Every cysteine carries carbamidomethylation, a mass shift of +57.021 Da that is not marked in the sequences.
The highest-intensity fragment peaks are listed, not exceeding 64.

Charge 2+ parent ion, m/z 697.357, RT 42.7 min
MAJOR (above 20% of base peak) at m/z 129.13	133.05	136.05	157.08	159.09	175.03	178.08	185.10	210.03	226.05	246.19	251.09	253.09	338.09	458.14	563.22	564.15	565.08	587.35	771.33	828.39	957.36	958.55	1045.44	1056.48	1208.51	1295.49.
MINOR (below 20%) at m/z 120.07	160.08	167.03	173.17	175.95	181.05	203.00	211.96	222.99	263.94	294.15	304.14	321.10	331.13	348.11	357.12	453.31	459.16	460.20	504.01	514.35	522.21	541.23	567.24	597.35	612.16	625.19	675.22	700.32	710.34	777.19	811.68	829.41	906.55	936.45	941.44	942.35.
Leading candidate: SLHDLQLEPDAR
Assignment confidence: high
Calculated monoisotopic mass: 1392.6997 Da
Specificity: one end was not made by the enzyme
Fragment matches:
ion	m/z
y1	175.03
y2	246.19
y4	458.14
y5	587.35
y6	700.32
y7	828.39
y8	941.44
y9	1056.48
y10++	597.35
b3	338.09
b4	453.31
b8	936.45
y1-H2O	157.08
a2	173.17
y4 13C	459.16
y7 13C	829.41

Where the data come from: Protease used: trypsin. Ion dissociation was performed by HCD. The fragment scans are low resolution (about ±0.5 m/z).